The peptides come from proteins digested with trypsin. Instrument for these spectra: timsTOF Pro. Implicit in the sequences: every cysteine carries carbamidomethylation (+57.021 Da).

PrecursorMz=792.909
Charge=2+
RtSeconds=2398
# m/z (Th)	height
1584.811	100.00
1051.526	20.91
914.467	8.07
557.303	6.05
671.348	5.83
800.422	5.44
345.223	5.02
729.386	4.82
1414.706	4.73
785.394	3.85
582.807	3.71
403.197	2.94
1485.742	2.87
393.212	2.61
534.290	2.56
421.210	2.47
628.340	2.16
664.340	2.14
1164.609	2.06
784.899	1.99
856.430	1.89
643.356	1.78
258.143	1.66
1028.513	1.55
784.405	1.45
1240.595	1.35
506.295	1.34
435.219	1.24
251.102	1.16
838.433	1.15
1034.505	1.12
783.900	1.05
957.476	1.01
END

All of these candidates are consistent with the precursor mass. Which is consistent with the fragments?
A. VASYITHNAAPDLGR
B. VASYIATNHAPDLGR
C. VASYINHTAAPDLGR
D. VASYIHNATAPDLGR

D, i.e. VASYIHNATAPDLGR.

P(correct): 99%
What each peak is: y3 at 345.223, y5 at 557.303, y6 at 628.340, y7 at 729.386, y8 at 800.422, y9 at 914.467, y10 at 1051.526, y11 at 1164.609, y11 2+ at 582.807, y12 2+ at 664.340, y13 at 1414.706, y14 at 1485.742, b3 at 258.143, b4 at 421.210, b5 at 534.290, b6 at 671.348, b7 at 785.394, b8 at 856.430, b9 at 957.476, b10 at 1028.513, b12 at 1240.595, y10-NH3 at 1034.505, b4-H2O at 403.197, a4 at 393.212, a5 at 506.295, a6 at 643.356, parent-H2O 2+ at 783.900, parent at 1584.811, SY internal at 251.102, ASYI internal at 435.219, parent-H2O 2+ isotope at 784.405